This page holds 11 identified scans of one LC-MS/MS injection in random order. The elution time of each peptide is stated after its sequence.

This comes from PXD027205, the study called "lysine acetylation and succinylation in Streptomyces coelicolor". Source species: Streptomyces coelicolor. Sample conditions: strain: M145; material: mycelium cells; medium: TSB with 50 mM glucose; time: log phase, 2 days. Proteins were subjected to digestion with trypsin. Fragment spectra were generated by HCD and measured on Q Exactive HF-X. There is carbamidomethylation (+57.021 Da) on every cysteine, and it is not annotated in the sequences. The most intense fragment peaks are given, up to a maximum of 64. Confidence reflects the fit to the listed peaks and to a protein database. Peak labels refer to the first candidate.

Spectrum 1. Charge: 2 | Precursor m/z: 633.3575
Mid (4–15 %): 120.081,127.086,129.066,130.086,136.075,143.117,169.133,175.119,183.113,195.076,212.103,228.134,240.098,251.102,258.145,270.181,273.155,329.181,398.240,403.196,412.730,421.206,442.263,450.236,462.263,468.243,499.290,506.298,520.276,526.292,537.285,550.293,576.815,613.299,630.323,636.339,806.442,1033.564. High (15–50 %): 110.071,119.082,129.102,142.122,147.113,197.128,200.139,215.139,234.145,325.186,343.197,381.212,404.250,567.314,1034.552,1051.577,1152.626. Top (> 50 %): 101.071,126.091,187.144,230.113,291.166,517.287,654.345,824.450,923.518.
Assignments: 101.071 = Imm-Q, 126.091 = Imm-K(ac)-NH3, 129.102 = y1-H2O+, 130.086 = y1-NH3+, 136.075 = Imm-Y, 143.117 = Imm-K(ac), 147.113 = y1+, 187.144 = a2+, 197.128 = b2-H2O+, 200.139 = internal-QV-CO, 212.103 = internal-TQ-H2O, 215.139 = b2+, 228.134 = internal-QV, 230.113 = internal-TQ, 234.145 = y2+, 251.102 = internal-SY, 258.145 = internal-K(ac)S, 270.181 = internal-VK(ac), 273.155 = y3-H2O+, 291.166 = y3+, 325.186 = b3-H2O+, 329.181 = internal-TQV, 343.197 = b3+, 398.240 = internal-QVK(ac), 403.196 = internal-K(ac)SY-H2O, 404.250 = y4+, 412.730 = y7++, 421.206 = internal-K(ac)SY, 442.263 = b4+, 462.263 = y8++, 499.290 = internal-TQVK(ac), 517.287 = y9-H2O++, 520.276 = internal-VK(ac)SY, 526.292 = y9++, 567.314 = y5+, 576.815 = y10++, 636.339 = y6-H2O+, 654.345 = y6+, 806.442 = y7-H2O+, 824.450 = y7+, 923.518 = y8+, 1033.564 = y9-H2O+, 1034.552 = y9-NH3+, 1051.577 = y9+, 1152.626 = y10+
Plausible peptides:
  ITQVK(ac)SYIGSK (0.99)
Retention time: 14.1 min

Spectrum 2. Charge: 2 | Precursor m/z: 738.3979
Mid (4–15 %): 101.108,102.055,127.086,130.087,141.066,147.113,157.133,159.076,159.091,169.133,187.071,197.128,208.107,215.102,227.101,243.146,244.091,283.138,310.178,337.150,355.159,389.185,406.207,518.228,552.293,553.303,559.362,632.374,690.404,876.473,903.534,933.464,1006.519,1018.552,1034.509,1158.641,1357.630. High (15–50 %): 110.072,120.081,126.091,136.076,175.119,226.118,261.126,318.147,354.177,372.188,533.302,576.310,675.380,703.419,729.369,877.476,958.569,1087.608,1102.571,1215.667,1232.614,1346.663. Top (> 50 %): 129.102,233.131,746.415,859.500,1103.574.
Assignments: 102.055 = Imm-E, 126.091 = Imm-K(ac)-NH3, 175.119 = y1+, 197.128 = b2-CH4SO+, 233.131 = a2+, 261.126 = b2+, 318.147 = b3+, 389.185 = b4+, 406.207 = y4+, 518.228 = b5+, 576.310 = y5+, 675.380 = y6+, 746.415 = y7+, 859.500 = y8+, 958.569 = y9+, 1087.608 = y10+, 1158.641 = y11+, 1215.667 = y12+
Plausible peptides:
  M(ox)LGAEVIAVK(ac)SGSR (0.99)
Retention time: 22.8 min

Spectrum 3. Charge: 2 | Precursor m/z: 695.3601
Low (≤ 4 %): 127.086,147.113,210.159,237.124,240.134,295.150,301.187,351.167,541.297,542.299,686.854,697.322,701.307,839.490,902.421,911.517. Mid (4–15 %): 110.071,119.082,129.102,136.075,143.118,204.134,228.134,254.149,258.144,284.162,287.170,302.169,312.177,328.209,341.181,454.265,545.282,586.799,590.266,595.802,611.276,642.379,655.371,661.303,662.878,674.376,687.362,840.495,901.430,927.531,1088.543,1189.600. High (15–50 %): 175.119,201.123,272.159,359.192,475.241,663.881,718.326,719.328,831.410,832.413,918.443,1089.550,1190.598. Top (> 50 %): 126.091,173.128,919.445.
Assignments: 110.071 = Imm-H, 126.091 = Imm-K(ac)-NH3, 136.075 = Imm-Y, 143.118 = Imm-K(ac), 173.128 = a2+, 175.119 = y1+, 201.123 = b2+, 240.134 = internal-SLG-H2O, 258.144 = internal-SLG, 284.162 = b3-H2O+, 295.150 = y2-NH3+, 302.169 = b3+, 312.177 = y2+, 341.181 = internal-TK(ac)S-H2O, 359.192 = internal-TK(ac)S, 454.265 = b4-H2O+, 475.241 = y3+, 541.297 = b5-H2O+, 590.266 = y4+, 655.371 = b6-NH3+, 661.303 = y5+, 718.326 = y6+, 831.410 = y7+, 918.443 = y8+, 1088.543 = y9+, 1189.600 = y10+
Plausible peptides:
  SITK(ac)SLGADYHR (0.99)
Retention time: 10.2 min

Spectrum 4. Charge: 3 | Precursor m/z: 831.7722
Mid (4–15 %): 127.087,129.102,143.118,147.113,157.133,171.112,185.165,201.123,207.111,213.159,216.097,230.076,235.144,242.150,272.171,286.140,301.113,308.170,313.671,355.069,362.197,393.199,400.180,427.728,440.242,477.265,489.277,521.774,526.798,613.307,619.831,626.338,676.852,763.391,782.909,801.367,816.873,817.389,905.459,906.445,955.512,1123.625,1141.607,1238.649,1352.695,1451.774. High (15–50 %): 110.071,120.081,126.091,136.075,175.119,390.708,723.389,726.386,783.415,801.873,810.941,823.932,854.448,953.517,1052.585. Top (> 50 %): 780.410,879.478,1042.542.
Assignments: 110.071 = Imm-H, 120.081 = Imm-F, 126.091 = Imm-K(ac)-NH3, 136.075 = Imm-Y, 143.118 = Imm-K(ac), 171.112 = internal-AV, 175.119 = y1+, 216.097 = b3+, 230.076 = internal-DN, 242.150 = internal-K(ac)A, 286.140 = internal-VAD, 301.113 = internal-ADN, 308.170 = internal-HK(ac), 313.671 = y5++, 362.197 = y6++, 390.708 = y7++, 400.180 = internal-VADN, 427.728 = b8++, 440.242 = y8++, 477.265 = b9++, 489.277 = y4+, 521.774 = y9++, 526.798 = b10++, 613.307 = b6+, 619.831 = b12++, 626.338 = y5+, 676.852 = b13++, 723.389 = y6+, 726.386 = b14++, 763.391 = y7-NH3+, 780.410 = y7+, 783.415 = b7+, 854.448 = b8+, 879.478 = y8+, 953.517 = b9+, 1042.542 = y9+, 1052.585 = b10+, 1123.625 = b11+, 1141.607 = y10+, 1238.649 = b12+, 1352.695 = b13+, 1451.774 = b14+
Plausible peptides:
  SGAFLHK(ac)AVVADNVYVGPHSNLR (0.99)
Retention time: 26.1 min

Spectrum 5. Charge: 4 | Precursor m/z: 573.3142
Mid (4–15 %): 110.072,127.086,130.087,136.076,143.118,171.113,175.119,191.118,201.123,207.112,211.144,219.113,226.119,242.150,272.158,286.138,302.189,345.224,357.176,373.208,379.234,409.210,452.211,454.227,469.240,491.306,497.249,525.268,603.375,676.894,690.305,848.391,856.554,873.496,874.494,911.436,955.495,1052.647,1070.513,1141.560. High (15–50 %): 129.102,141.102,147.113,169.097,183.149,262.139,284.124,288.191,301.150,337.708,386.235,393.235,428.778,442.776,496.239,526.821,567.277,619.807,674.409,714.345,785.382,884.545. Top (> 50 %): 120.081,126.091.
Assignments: 110.072 = Imm-H, 120.081 = b2-NH3++, 126.091 = Imm-K(ac)-NH3, 129.102 = y1-H2O+, 130.087 = y1-NH3+, 141.102 = internal-AP-CO, 143.118 = Imm-K(ac), 147.113 = y1+, 169.097 = internal-AP, 183.149 = internal-PL-CO, 191.118 = internal-AF-CO, 211.144 = internal-PL, 219.113 = internal-AF, 242.150 = internal-K(ac)A, 262.139 = y2+, 284.124 = internal-PAD, 286.138 = internal-DK(ac), 302.189 = b5++, 337.708 = b6++, 357.176 = internal-ADK(ac), 379.234 = internal-PLAP, 386.235 = b7++, 393.235 = b3+, 409.210 = y3+, 442.776 = b8++, 452.211 = internal-PAPAD, 454.227 = internal-PADK(ac), 469.240 = y8-H2O++, 491.306 = b9++, 496.239 = y4+, 525.268 = internal-PADK(ac)A, 526.821 = b10++, 567.277 = y5+, 603.375 = b5+, 619.807 = y11++, 674.409 = b6+, 714.345 = y6+, 785.382 = y7+, 856.554 = a8+, 884.545 = b8+, 955.495 = y8+, 1070.513 = y9+, 1141.560 = y10+
Plausible peptides:
  RVHPLAPLPAPADK(ac)AFASFDK (0.99)
Retention time: 34.4 min

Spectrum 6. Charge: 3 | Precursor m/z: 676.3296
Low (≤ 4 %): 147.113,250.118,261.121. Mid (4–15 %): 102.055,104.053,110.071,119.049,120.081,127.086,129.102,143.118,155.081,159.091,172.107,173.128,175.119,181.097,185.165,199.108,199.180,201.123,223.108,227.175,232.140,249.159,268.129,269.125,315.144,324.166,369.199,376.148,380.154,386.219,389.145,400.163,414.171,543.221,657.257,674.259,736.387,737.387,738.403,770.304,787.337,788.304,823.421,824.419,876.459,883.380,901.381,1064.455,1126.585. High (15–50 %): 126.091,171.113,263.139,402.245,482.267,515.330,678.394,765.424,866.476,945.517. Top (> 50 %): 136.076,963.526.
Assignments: 102.055 = Imm-E, 104.053 = Imm-M, 126.091 = Imm-K(ac)-NH3, 127.086 = internal-GP-CO, 136.076 = Imm-Y, 143.118 = Imm-K(ac), 155.081 = internal-GP, 171.113 = internal-PT-CO, 175.119 = y1+, 181.097 = internal-PT-H2O, 199.108 = internal-PT, 232.140 = y2+, 261.121 = internal-YP, 269.125 = b4+, 389.145 = internal-MQE, 400.163 = b5+, 402.245 = y3+, 482.267 = y8++, 515.330 = y4+, 543.221 = internal-PGMQE, 657.257 = b7+, 674.259 = internal-PGMQEM, 678.394 = y5+, 765.424 = y6+, 770.304 = b8-H2O+, 788.304 = b8+, 866.476 = y7+, 883.380 = b9-H2O+, 901.381 = b9+, 945.517 = y8-H2O+, 963.526 = y8+, 1064.455 = b10+, 1126.585 = y9+
Plausible peptides:
  GGPGMQEMLYPTSYLK(ac)GR (0.99)
Retention time: 37.3 min

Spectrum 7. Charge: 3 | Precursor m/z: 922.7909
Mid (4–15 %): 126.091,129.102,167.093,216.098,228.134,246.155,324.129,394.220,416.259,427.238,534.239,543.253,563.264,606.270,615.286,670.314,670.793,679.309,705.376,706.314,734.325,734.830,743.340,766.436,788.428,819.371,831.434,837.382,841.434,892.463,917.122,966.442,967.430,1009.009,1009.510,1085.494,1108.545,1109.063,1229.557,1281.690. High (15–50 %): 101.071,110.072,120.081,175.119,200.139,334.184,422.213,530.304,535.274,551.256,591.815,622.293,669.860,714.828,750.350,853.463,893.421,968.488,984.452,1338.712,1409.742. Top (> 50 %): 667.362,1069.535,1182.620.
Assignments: 101.071 = Imm-Q, 110.072 = Imm-H, 120.081 = Imm-F, 126.091 = Imm-K(ac)-NH3, 175.119 = y1+, 200.139 = a2+, 216.098 = internal-QS, 228.134 = b2+, 246.155 = y2+, 324.129 = internal-GHE, 334.184 = y5++, 394.220 = a4+, 416.259 = y3+, 422.213 = b4+, 427.238 = y7++, 530.304 = y4+, 535.274 = y9++, 543.253 = b10++, 551.256 = b5+, 591.815 = y10++, 606.270 = b12-H2O++, 615.286 = b12++, 622.293 = b6+, 667.362 = y5+, 669.860 = y12++, 670.793 = b13-NH3++, 679.309 = b13++, 705.376 = y13++, 706.314 = b14-NH3++, 714.828 = b14++, 734.830 = b15-NH3++, 743.340 = b15++, 750.350 = b7+, 766.436 = y6+, 819.371 = b8-H2O+, 837.382 = b8+, 841.434 = y16++, 853.463 = y7+, 917.122 = prec-NH3+++, 966.442 = b9-H2O+, 967.430 = b9-NH3+, 968.488 = y8+, 984.452 = b9+, 1009.009 = y19++, 1009.510 = y19++ M+1, 1069.535 = y9+, 1085.494 = b10+, 1108.545 = y21++, 1182.620 = y10+, 1229.557 = b12+, 1281.690 = y11+, 1338.712 = y12+, 1409.742 = y13+
Plausible peptides:
  NLGHEAQSFTGSQAGVITDSVHNK(ac)AR (0.99)
Retention time: 17.5 min

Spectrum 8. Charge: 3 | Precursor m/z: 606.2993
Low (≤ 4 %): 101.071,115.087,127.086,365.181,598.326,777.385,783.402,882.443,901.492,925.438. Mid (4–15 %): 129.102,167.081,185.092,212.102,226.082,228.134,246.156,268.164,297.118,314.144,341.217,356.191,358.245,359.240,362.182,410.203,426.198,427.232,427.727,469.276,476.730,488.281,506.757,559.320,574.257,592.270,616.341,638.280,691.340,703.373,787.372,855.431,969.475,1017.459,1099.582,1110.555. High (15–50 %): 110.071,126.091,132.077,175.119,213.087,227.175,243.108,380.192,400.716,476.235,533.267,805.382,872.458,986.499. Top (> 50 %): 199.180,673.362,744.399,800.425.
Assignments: 101.071 = Imm-Q, 110.071 = Imm-H, 126.091 = Imm-K(ac)-NH3, 175.119 = y1+, 362.182 = b3-H2O+, 380.192 = b3+, 400.716 = y6++, 426.198 = internal-PDVN, 506.757 = y8++, 533.267 = y4+, 574.257 = b5-H2O+, 592.270 = b5+, 638.280 = internal-PDVNPD, 691.340 = b6+, 703.373 = y5+, 777.385 = a7+, 783.402 = y6-NH3+, 787.372 = b7-H2O+, 800.425 = y6+, 805.382 = b7+, 1017.459 = b9+
Plausible peptides:
  ELHPDVNPDPK(ac)TQER (0.99)
Likely co-fragmented peptide: ILNQAGGAEIAR, 2+, precursor 606.84. Ions: 227.175 = b2+, 246.156 = y2+, 341.217 = b3+, 359.240 = y3+, 469.276 = b4+, 488.281 = y4+, 559.320 = y5+, 616.341 = y6+, 673.362 = y7+, 744.399 = y8+, 872.458 = y9+, 986.499 = y10+, 1099.582 = y11+
Retention time: 9.4 min

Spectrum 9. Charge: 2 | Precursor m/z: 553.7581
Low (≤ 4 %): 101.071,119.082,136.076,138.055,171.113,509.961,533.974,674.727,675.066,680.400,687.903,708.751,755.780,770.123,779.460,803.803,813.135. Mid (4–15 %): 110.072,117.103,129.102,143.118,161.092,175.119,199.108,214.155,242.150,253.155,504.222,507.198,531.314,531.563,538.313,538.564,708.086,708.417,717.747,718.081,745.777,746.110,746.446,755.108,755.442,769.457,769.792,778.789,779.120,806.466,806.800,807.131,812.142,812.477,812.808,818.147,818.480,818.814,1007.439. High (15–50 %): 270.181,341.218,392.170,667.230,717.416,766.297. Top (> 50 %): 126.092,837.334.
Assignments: 126.092 = Imm-K(ac)-NH3, 143.118 = Imm-K(ac), 175.119 = y1+, 253.155 = b2-NH3+, 270.181 = b2+, 341.218 = b3+, 392.170 = y3+, 504.222 = y8++, 507.198 = y4+, 667.230 = y5+, 766.297 = y6+, 837.334 = y7+, 1007.439 = y8+
Plausible peptides:
  VK(ac)AVCDCGR (0.99)
Retention time: 5.1 min

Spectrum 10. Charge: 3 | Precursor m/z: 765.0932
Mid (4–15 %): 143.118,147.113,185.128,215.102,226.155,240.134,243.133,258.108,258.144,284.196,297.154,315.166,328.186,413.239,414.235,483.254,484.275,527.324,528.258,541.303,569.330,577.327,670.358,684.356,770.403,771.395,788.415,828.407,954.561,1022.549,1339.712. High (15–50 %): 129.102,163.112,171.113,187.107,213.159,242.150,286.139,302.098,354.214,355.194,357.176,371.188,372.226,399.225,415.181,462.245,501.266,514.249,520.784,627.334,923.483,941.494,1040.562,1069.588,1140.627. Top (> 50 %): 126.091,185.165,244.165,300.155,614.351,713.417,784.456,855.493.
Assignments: 126.091 = Imm-K(ac)-NH3, 129.102 = y1-H2O+, 143.118 = Imm-K(ac), 147.113 = y1+, 171.113 = internal-LG, 185.128 = internal-LA, 185.165 = a2+, 187.107 = internal-VD-CO, 213.159 = b2+, 215.102 = internal-VD, 226.155 = y2-H2O+, 240.134 = internal-SK(ac)-H2O, 242.150 = internal-VAA, 243.133 = internal-EL, 244.165 = y2+, 258.108 = internal-EQ, 258.144 = internal-SK(ac), 284.196 = internal-VLA, 286.139 = internal-ADV, 297.154 = internal-GSK(ac)-H2O, 300.155 = internal-GEL, 302.098 = internal-DGE, 315.166 = internal-GSK(ac), 328.186 = b3+, 354.214 = y3-H2O+, 355.194 = y3-NH3+, 357.176 = internal-GELG, 372.226 = y3+, 399.225 = internal-VLAD, 413.239 = internal-AVLE, 414.235 = internal-GSK(ac)V, 415.181 = internal-DGEL, 462.245 = b9-H2O++, 483.254 = y4-H2O+, 501.266 = y4+, 514.249 = b5+, 520.784 = b10++, 577.327 = b11++, 614.351 = y5+, 627.334 = b6+, 670.358 = b13++, 684.356 = b7+, 713.417 = y6+, 771.395 = b8+, 784.456 = y7+, 855.493 = y8+, 923.483 = b9-H2O+, 941.494 = b9+, 954.561 = y9+, 1022.549 = b10-H2O+, 1040.562 = b10+, 1069.588 = y10+, 1140.627 = y11+, 1339.712 = b13+
Plausible peptides:
  LVDGELGSK(ac)VLADVAAVLEQPK (0.99)
Retention time: 58.7 min

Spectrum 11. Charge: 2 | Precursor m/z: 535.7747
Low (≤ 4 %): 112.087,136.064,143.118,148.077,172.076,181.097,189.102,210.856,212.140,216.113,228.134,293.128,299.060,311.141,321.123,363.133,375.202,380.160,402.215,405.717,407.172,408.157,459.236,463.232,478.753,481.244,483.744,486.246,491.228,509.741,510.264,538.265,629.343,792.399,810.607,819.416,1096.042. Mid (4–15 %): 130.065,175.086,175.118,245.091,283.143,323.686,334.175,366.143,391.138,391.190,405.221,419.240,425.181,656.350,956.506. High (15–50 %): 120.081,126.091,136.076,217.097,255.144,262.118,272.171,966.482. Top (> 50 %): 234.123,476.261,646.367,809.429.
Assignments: 112.087 = Imm-R-NH3, 120.081 = Imm-F, 126.091 = Imm-K(ac)-NH3, 136.076 = Imm-Y, 143.118 = Imm-K(ac), 175.118 = y1+, 228.134 = internal-K(ac)G, 234.123 = a2+, 245.091 = b2-NH3+, 255.144 = y2-NH3+, 262.118 = b2+, 272.171 = y2+, 283.143 = internal-FY-CO, 311.141 = internal-FY, 323.686 = y5++, 334.175 = internal-YK(ac), 375.202 = internal-K(ac)GF, 391.190 = b6-H2O++, 402.215 = y3-NH3+, 405.221 = y6++, 407.172 = b3-H2O+, 408.157 = b3-NH3+, 419.240 = y3+, 425.181 = b3+, 459.236 = y4-NH3+, 476.261 = y4+, 478.753 = y7++, 481.244 = internal-FYK(ac), 538.265 = internal-FYK(ac)G, 629.343 = y5-NH3+, 646.367 = y5+, 792.399 = y6-NH3+, 809.429 = y6+, 956.506 = y7+
Plausible peptides:
  NFYK(ac)GFPR (0.99)
Retention time: 21.0 min